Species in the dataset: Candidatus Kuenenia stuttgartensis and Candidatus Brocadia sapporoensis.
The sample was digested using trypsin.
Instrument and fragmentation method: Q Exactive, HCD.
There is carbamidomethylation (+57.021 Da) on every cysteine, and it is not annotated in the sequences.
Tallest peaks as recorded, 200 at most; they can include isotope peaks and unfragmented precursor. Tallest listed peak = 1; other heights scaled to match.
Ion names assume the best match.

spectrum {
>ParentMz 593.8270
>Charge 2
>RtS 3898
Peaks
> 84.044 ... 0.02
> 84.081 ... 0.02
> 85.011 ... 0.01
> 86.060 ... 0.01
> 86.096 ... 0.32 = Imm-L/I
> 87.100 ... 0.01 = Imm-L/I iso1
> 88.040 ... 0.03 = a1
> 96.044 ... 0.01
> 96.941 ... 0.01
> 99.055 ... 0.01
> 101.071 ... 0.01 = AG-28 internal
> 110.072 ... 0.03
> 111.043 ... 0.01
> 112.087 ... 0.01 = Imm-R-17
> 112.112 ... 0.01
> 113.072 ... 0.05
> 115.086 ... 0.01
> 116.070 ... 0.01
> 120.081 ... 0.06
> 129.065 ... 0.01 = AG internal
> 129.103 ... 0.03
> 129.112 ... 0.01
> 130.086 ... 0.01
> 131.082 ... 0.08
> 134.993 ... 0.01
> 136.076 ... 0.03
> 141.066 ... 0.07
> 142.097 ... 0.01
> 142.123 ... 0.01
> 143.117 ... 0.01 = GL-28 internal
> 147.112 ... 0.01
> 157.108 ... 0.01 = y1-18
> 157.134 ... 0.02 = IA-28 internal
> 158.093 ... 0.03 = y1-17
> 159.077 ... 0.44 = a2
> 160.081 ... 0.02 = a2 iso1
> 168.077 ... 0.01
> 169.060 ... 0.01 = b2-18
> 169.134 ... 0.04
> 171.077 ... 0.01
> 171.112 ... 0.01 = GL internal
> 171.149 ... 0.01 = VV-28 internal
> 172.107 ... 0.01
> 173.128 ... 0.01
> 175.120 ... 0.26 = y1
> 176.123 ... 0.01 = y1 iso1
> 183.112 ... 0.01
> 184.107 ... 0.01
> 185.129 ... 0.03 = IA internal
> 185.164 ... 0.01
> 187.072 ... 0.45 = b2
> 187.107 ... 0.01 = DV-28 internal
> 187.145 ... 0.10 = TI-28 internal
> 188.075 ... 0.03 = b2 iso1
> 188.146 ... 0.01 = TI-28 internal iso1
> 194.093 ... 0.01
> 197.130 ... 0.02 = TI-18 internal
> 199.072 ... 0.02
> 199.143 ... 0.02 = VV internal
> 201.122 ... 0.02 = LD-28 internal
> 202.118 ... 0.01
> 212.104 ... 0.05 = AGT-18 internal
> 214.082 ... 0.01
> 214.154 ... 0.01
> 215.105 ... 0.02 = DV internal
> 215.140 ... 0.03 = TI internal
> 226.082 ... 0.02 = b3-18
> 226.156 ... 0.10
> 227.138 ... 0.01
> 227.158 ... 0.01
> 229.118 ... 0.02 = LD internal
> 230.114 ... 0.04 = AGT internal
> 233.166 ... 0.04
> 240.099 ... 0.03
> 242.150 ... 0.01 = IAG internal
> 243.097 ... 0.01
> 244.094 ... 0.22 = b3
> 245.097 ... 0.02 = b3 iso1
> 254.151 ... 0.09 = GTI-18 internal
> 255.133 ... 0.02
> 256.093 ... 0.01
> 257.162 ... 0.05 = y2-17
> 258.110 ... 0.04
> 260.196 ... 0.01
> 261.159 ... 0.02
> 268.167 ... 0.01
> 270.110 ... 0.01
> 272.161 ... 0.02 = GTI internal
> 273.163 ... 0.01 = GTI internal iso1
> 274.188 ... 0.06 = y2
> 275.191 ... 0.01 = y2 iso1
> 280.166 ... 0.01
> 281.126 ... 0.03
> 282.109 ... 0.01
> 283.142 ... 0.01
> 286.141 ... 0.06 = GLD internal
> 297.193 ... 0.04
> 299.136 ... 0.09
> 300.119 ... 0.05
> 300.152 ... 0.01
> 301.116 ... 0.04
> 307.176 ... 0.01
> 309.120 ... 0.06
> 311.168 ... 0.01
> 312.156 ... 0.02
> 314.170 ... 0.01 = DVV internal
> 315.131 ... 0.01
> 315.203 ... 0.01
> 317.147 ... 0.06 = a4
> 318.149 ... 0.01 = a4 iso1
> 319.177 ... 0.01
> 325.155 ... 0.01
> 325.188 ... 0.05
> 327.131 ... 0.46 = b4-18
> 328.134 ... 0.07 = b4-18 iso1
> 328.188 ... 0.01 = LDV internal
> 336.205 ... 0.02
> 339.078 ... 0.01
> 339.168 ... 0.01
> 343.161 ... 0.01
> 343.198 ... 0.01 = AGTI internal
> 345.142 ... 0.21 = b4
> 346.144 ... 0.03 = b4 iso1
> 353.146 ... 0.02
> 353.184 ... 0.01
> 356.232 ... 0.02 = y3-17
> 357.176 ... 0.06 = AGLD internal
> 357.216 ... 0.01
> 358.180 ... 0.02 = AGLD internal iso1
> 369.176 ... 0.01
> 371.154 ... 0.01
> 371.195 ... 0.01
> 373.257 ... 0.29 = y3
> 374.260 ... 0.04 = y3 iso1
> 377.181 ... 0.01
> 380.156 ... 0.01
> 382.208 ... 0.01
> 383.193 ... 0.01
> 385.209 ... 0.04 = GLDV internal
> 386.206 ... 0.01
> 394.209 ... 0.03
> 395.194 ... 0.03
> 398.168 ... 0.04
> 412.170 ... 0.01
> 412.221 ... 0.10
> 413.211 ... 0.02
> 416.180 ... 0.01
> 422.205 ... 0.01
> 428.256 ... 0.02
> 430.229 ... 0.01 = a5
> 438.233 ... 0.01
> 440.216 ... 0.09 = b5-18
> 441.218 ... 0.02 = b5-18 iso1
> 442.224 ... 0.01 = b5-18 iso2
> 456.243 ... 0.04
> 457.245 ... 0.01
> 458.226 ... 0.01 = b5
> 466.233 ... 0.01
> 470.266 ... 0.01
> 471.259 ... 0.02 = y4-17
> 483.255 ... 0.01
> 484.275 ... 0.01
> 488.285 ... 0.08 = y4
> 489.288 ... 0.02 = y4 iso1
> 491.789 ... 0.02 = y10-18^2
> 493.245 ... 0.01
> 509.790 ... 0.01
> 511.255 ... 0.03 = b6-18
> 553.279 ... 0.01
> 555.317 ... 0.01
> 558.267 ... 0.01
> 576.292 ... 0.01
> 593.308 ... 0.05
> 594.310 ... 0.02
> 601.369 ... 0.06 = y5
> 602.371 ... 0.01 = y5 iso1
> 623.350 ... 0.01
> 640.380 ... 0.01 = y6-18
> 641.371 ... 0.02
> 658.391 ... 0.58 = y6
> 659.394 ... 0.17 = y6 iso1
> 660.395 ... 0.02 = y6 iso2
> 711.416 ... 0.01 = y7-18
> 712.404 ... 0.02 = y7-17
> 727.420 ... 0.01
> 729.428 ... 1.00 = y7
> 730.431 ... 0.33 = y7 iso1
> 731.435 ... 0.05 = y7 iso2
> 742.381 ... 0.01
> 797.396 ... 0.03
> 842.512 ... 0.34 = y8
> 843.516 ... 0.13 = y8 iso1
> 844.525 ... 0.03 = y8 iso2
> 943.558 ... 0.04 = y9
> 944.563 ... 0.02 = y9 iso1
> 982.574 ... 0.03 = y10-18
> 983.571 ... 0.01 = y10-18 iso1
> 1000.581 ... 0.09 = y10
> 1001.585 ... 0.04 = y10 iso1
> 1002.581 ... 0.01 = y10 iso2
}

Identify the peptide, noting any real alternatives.
DAGTIAGLDVVR - 99%

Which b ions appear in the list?
b2, b3, b4 and b5.

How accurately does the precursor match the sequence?
The theoretical m/z is 593.8250, which gives an error of +3.4 ppm.

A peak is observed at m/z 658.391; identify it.
mz=658.391; ion=y6; description=the last 6 residues (GLDVVR), charge 1+

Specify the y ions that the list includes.
y1, y2, y3, y4, y5, y6, y7, y8, y9 and y10.